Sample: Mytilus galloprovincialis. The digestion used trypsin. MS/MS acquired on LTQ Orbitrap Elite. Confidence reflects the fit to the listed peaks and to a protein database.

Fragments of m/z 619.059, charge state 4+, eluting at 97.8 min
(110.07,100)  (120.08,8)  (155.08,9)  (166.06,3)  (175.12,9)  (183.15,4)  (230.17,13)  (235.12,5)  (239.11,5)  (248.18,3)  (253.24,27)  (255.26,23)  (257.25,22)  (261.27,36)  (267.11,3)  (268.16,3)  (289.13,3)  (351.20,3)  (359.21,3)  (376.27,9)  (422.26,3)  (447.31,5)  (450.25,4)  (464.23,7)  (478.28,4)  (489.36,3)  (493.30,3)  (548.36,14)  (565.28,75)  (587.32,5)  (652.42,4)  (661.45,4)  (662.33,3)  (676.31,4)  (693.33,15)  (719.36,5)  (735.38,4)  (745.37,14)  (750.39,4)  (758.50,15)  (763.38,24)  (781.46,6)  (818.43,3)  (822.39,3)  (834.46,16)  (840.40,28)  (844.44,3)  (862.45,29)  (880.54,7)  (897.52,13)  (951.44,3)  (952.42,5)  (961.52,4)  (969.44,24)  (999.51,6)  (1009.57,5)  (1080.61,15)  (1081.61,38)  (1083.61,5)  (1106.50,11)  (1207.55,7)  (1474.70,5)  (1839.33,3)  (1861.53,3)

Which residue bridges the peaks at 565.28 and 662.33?
The residue mass of proline (P) is 97.05, which matches the gap of 97.05.

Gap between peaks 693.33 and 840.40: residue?
gap=147.07; residue=phenylalanine (F); residue mass=147.07

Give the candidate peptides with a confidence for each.
[+229.1629]-GYDPTVHPGITHEFQTSAMR (0.98)

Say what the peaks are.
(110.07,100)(Imm-H)  (120.08,8)(Imm-F)  (155.08,9)(int. PG)  (166.06,3)(n/a)  (175.12,9)(y1)  (183.15,4)(n/a)  (230.17,13)(tag ion)  (235.12,5)(int. HP)  (239.11,5)(int. TH)  (248.18,3)(n/a)  (253.24,27)(n/a)  (255.26,23)(n/a)  (257.25,22)(n/a)  (261.27,36)(n/a)  (267.11,3)(int. HE)  (268.16,3)(int. PGI)  (289.13,3)(y2-NH3)  (351.20,3)(n/a)  (359.21,3)(n/a)  (376.27,9)(n/a)  (422.26,3)(a2)  (447.31,5)(n/a)  (450.25,4)(b2)  (464.23,7)(y4)  (478.28,4)(n/a)  (489.36,3)(n/a)  (493.30,3)(n/a)  (548.36,14)(n/a)  (565.28,75)(b3)  (587.32,5)(n/a)  (652.42,4)(n/a)  (661.45,4)(n/a)  (662.33,3)(b4)  (676.31,4)(y6-NH3)  (693.33,15)(y6)  (719.36,5)(n/a)  (735.38,4)(a5)  (745.37,14)(b5-H2O)  (750.39,4)(n/a)  (758.50,15)(n/a)  (763.38,24)(b5)  (781.46,6)(n/a)  (818.43,3)(n/a)  (822.39,3)(y7-H2O)  (834.46,16)(a6)  (840.40,28)(y7)  (844.44,3)(b6-H2O)  (862.45,29)(b6)  (880.54,7)(n/a)  (897.52,13)(n/a)  (951.44,3)(y8-H2O)  (952.42,5)(y8-NH3)  (961.52,4)(n/a)  (969.44,24)(y8)  (999.51,6)(b7)  (1009.57,5)(n/a)  (1080.61,15)(n/a)  (1081.61,38)(n/a)  (1083.61,5)(n/a)  (1106.50,11)(y9)  (1207.55,7)(y10)  (1474.70,5)(y13)  (1839.33,3)(n/a)  (1861.53,3)(n/a)

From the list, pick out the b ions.
b2, b3, b4, b5, b6 and b7.

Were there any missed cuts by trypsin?
There are none.

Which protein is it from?
NAD(P)H oxidase (H2O2-forming) (MGAL_10B003361, A0A8B6EV54), residues 330 to 349.

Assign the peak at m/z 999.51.
The ion observed at m/z 999.51 is b7. It represents the first 7 residues (GYDPTVH), charge 1+.